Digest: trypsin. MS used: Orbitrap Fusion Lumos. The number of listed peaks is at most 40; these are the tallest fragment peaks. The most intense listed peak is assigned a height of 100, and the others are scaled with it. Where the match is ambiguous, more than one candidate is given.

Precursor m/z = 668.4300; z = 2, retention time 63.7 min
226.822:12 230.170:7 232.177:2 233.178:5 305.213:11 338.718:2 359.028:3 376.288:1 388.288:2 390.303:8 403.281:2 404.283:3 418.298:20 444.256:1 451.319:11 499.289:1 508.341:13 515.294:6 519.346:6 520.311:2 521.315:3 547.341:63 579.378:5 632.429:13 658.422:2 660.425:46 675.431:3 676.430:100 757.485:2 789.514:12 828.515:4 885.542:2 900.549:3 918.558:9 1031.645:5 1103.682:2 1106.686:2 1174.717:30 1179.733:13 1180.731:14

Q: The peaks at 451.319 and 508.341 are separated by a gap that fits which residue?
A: Subtraction gives 57.022, which matches the residue mass of glycine (G) (57.021).

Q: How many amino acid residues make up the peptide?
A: Residues: 7.

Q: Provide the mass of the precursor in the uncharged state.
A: Subtract 1.00728 from the m/z and multiply the result by 2: 1334.845 Da.

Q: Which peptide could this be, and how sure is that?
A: [+304.2071]-LQ[+0.9840]IPAGK[+304.2071] 0.99

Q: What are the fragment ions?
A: 305.213 [cleaved tag] | 338.718 [y4²⁺] | 390.303 [a1] | 418.298 [b1] | 451.319 [y1] | 508.341 [y2] | 519.346 [a2] | 547.341 [b2] | 579.378 [y3] | 632.429 [a3] | 658.422 [y4-H2O] | 660.425 [b3] | 676.430 [y4] | 789.514 [y5] | 828.515 [b5] | 885.542 [b6] | 918.558 [y6]